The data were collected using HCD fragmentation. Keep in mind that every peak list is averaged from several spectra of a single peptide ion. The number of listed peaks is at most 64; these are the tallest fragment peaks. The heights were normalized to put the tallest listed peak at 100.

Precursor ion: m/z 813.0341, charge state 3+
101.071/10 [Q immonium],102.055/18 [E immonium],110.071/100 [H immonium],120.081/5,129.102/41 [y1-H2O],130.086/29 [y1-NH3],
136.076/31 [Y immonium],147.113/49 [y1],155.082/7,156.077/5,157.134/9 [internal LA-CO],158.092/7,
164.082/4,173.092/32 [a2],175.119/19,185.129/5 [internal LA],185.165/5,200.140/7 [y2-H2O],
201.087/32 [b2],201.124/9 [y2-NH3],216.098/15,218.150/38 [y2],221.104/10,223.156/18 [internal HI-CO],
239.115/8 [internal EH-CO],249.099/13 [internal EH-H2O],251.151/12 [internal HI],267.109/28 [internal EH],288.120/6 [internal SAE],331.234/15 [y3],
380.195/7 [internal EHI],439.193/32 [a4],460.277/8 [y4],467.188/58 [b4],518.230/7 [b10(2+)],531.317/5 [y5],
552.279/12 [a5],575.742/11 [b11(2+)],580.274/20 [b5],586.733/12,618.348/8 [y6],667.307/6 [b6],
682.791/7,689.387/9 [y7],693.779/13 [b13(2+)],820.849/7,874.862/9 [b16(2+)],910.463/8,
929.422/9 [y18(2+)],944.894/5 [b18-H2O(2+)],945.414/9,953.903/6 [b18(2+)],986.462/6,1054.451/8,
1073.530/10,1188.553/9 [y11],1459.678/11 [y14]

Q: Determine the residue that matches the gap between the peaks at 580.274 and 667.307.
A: Spacing 87.033 -> serine (S), residue mass 87.032.

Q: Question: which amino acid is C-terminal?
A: K (lysine).

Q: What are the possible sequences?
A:
1. AEEHISSSHGDVDYAQASAELAK plus a sodium ion in place of a proton (+21.982 Da), site not determined [very high, 99%]

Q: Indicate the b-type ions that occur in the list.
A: b2, b4, b5, b6, b10, b11, b13, b16 and b18.